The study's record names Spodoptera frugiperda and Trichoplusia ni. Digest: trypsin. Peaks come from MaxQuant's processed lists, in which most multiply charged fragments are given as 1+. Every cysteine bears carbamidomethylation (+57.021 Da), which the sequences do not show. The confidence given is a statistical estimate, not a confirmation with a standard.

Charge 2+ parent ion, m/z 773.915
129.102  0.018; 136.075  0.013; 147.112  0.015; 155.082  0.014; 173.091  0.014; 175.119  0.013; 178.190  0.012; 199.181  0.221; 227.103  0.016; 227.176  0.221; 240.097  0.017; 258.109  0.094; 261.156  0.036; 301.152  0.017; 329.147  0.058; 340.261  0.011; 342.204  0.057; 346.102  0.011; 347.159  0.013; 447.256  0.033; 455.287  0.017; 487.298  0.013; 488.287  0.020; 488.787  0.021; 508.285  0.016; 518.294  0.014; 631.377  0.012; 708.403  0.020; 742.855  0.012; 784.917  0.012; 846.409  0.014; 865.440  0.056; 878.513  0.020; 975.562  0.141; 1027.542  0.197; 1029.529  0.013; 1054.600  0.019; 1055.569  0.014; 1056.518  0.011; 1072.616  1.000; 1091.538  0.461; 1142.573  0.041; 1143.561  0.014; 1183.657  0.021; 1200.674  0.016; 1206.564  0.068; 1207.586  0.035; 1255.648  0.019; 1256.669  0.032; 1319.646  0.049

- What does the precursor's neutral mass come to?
  The value is 1545.815 Da, the product of (m/z − 1.00728) and 2.

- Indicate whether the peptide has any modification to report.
  No, nothing to report.

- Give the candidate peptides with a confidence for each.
  SSTAQPPGILSYGLR (high)

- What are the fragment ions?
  [(1072.616, "y10"), (975.562, "y9"), (258.109, "b3-H2O"), (329.147, "b4-H2O"), (488.787, "y9(2+) 13C"), (1183.657, "y11-NH3"), (708.403, "y6"), (488.287, "y9(2+)"), (878.513, "y8"), (1054.600, "y10-H2O"), (301.152, "internal-TAQ"), (1200.674, "y11"), (508.285, "y4"), (155.082, "internal-PG"), (173.091, "internal-TA"), (347.159, "b4"), (175.119, "y1"), (136.075, "immonium Y")]
Likely also present: ILLDPESM[Oxidation]LASVNK [z=2] - y1 147.112, b2 227.176, y2 261.156, b3 340.261, y4 447.256, b4 455.287, y5 518.294, y6 631.377, y8 865.440, y10 1091.538, y11 1206.564, y12 1319.646